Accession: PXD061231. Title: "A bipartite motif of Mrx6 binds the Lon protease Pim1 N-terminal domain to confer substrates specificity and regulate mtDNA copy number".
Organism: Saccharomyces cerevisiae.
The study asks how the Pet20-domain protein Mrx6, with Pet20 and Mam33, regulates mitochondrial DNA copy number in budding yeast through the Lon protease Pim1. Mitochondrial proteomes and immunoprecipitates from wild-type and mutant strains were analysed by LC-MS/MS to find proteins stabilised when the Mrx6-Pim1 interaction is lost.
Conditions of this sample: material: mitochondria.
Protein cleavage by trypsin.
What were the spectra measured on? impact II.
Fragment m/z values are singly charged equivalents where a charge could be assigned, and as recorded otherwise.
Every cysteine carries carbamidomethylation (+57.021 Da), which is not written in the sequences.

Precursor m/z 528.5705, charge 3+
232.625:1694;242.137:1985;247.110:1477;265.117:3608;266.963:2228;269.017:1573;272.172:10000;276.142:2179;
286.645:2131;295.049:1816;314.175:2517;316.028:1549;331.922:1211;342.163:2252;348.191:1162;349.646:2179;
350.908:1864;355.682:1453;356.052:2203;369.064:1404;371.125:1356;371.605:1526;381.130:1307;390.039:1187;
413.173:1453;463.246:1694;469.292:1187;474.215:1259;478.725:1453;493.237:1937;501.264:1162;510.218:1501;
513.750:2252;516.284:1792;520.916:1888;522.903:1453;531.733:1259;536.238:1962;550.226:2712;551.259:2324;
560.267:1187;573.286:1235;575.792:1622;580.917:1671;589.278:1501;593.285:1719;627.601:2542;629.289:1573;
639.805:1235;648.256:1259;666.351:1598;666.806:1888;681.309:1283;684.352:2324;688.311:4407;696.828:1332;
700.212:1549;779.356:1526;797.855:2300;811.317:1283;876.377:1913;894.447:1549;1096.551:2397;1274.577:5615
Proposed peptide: GDDEANGATSFDRTK, probability 60%
Peaks accounted for: 666.35 y5, 463.25 y8^2, 1096.55 y10, 639.81 y12-H2O^2, 522.90 precursor-NH3^3